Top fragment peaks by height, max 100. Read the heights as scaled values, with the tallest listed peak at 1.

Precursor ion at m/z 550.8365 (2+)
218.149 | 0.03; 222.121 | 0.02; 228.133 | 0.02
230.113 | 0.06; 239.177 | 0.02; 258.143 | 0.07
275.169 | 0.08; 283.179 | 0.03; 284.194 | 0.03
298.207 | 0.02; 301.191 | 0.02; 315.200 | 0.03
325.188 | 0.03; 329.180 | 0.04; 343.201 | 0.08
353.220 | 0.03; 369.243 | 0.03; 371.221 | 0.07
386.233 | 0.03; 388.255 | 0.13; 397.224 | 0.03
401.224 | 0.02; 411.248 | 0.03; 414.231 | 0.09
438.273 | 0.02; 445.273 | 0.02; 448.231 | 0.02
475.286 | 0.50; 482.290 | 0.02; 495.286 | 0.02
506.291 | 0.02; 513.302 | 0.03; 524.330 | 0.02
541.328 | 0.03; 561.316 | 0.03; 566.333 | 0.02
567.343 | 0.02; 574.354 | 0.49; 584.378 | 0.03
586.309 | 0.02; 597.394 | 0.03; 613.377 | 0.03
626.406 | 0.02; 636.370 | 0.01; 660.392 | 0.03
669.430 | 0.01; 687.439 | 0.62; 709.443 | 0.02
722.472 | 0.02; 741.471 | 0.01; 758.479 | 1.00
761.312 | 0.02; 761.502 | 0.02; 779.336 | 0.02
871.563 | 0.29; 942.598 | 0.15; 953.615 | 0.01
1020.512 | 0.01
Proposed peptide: SAALALVSLGAK, 50%; alternatively SAALAIVSLGAK, 50%
Precursor neutral mass: 1099.658 Da
Peak assignments (first sequence):
ion	m/z
y2+	218.15
y3+	275.17
y4+	388.26
y5+	475.29
y6+	574.35
y7+	687.44
y8+	758.48
y9+	871.56
y10+	942.60
b3+	230.11
b4+	343.20
b5+	414.23
y3-NH3+	258.14
y7-H2O+	669.43
b4-H2O+	325.19
a4+	315.20
int SLGA	329.18

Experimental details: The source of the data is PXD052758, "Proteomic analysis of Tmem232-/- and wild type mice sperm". The sample is from Mus musculus. Sample conditions: material: sperm from caudal epididymis; time: 8 weeks old; multiplexed genotypes: Tmem232 knockout and wild type. Proteolytic enzyme: trypsin. Instrument for these spectra: timsTOF Pro. Where isotope peaks gave a fragment's charge, it was converted to its singly charged m/z.